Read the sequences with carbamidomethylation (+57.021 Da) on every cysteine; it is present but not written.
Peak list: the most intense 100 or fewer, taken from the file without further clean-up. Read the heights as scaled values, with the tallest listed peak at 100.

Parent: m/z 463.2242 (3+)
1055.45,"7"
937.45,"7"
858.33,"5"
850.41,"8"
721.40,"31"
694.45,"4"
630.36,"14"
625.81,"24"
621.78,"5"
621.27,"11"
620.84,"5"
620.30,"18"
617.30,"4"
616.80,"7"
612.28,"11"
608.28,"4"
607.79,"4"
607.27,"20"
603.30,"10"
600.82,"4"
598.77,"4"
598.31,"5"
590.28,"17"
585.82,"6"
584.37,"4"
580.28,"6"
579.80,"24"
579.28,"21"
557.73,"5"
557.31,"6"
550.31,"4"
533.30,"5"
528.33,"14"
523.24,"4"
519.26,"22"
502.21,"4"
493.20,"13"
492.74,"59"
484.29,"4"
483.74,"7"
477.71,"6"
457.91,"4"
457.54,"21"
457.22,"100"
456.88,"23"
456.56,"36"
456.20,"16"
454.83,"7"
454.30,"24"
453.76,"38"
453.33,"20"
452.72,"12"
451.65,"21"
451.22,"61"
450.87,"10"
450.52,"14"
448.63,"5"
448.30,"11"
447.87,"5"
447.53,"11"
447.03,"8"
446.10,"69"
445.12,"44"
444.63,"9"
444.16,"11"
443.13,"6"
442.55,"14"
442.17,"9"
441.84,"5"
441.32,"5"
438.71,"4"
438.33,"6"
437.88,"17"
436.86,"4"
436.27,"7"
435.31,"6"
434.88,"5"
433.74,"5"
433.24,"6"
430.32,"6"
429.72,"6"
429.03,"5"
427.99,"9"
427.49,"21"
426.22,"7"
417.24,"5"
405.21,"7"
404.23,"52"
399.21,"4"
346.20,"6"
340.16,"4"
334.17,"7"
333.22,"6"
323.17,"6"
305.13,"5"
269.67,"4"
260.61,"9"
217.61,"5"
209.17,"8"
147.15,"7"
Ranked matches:
  HANKSETTDAWK: near certain
Mods: none
Formula: C59H90N18O21
Calculated mass: 1386.6528 Da
Mass error: -1.5 ppm
Bonds covered: 11 of 11
Precursor neutral mass: 1386.651 Da
Order taken from the database: none
Marked peaks:
m/z 147.15: y1
m/z 209.17: b2
m/z 305.13: b3-H2O
m/z 323.17: b3
m/z 333.22: y2
m/z 334.17: b6^2+
m/z 404.23: y3
m/z 405.21: y3 isotope
m/z 433.24: b4-H2O
m/z 435.31: b8^2+
m/z 451.22: b4
m/z 457.22: prec-H2O^3+
m/z 492.74: b9^2+
m/z 502.21: y4-NH3
m/z 519.26: y4
m/z 528.33: b10^2+
m/z 533.30: y9^2+
m/z 590.28: y10^2+
m/z 603.30: y5-NH3
m/z 612.28: b11-H2O^2+
m/z 620.30: y5
m/z 625.81: y11^2+
m/z 721.40: y6
m/z 850.41: y7
m/z 937.45: y8
m/z 1055.45: b10

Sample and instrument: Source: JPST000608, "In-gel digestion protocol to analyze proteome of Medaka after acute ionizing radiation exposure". Protease: trypsin. Fragments were measured at unit resolution, so match them within 0.5 m/z.